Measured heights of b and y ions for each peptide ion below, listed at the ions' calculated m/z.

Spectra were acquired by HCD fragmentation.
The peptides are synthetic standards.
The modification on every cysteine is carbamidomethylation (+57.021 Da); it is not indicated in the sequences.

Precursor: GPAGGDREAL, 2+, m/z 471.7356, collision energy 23
m=132.102;h=10 y_1
m=155.081;h=54 b_2
m=203.139;h=5 y_2
m=226.119;h=41 b_3
m=283.140;h=12 b_4
m=306.148;h=1 b_7++
m=330.669;h=1 y_6++
m=332.182;h=1 y_3
m=340.162;h=3 b_5
m=359.180;h=1 y_7++
m=370.670;h=5 b_8++
m=394.698;h=7 y_8++
m=406.188;h=33 b_9++
m=443.225;h=47 y_9++
m=455.188;h=2 b_6
m=488.283;h=4 y_4
m=603.310;h=7 y_5
m=611.290;h=2 b_7
m=660.331;h=28 y_6
m=717.353;h=100 y_7
m=740.332;h=7 b_8
m=788.390;h=93 y_8
m=811.369;h=16 b_9

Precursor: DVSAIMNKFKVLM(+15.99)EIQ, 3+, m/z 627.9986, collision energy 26
m=147.076;h=100 y_1
m=215.103;h=37 b_2
m=260.160;h=10 y_2
m=302.135;h=7 b_3
m=373.172;h=19 b_4
m=486.256;h=20 b_5
m=536.238;h=2 y_4
m=633.350;h=2 y_10++
m=673.879;h=4 b_12++
m=698.870;h=6 y_11++
m=755.412;h=10 y_12++
m=790.931;h=13 y_13++
m=811.918;h=65 b_14++
m=834.447;h=71 y_14++
m=859.434;h=6 b_8
m=868.460;h=34 b_15++
m=876.486;h=2 y_7
m=1023.554;h=2 y_8

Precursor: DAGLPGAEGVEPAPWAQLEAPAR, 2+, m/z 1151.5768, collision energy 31
m=175.119;h=6 y_1
m=187.071;h=10 b_2
m=244.093;h=50 b_3
m=246.156;h=1 y_2
m=343.209;h=29 y_3
m=357.177;h=9 b_4
m=414.246;h=26 y_4
m=454.230;h=3 b_5
m=511.251;h=27 b_6
m=543.289;h=9 y_5
m=582.288;h=9 b_7
m=653.849;h=1 y_12++
m=656.373;h=9 y_6
m=711.331;h=5 b_8
m=718.370;h=1 y_13++
m=768.352;h=4 b_9
m=784.431;h=9 y_7
m=796.415;h=2 y_15++
m=855.468;h=10 y_8
m=867.421;h=7 b_10
m=973.492;h=47 y_19++
m=996.463;h=5 b_11
m=1030.034;h=1 y_20++
m=1041.548;h=2 y_9
m=1138.600;h=36 y_10
m=1164.553;h=1 b_13
m=1209.637;h=6 y_11
m=1306.690;h=100 y_12
m=1435.733;h=39 y_13
m=1534.801;h=6 y_14
m=1591.823;h=22 y_15
m=1720.865;h=8 y_16
m=1791.902;h=1 y_17
m=1848.924;h=2 y_18
m=1945.977;h=9 y_19

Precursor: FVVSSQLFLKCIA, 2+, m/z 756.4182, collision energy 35
m=203.139;h=5 y_2
m=247.144;h=100 b_2
m=346.213;h=12 b_3
m=363.170;h=11 y_3
m=433.245;h=5 b_4
m=491.265;h=28 y_4
m=520.277;h=1 b_5
m=604.349;h=8 y_5
m=751.417;h=6 y_6
m=761.419;h=6 b_7
m=864.501;h=3 y_7
m=908.488;h=3 b_8
m=1021.572;h=2 b_9
m=1079.592;h=2 y_9
m=1149.667;h=1 b_10
m=1166.624;h=3 y_10
m=1265.692;h=2 y_11

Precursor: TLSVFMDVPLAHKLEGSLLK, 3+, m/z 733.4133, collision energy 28
m=147.113;h=4 y_1
m=187.144;h=100 y_3++
m=215.139;h=48 b_2
m=260.197;h=3 y_2
m=302.171;h=19 b_3
m=401.239;h=4 b_4
m=512.811;h=2 y_9++
m=517.334;h=4 y_5
m=548.330;h=2 y_10++
m=646.377;h=2 y_6
m=653.398;h=28 y_12++
m=702.932;h=27 y_13++
m=759.461;h=3 y_7
m=760.446;h=31 y_14++
m=825.966;h=44 y_15++
m=887.556;h=2 y_8
m=899.500;h=90 y_16++
m=949.034;h=19 y_17++
m=992.550;h=89 y_18++
m=1024.615;h=5 y_9
m=1095.652;h=3 y_10
m=1305.789;h=16 y_12
m=1519.884;h=1 y_14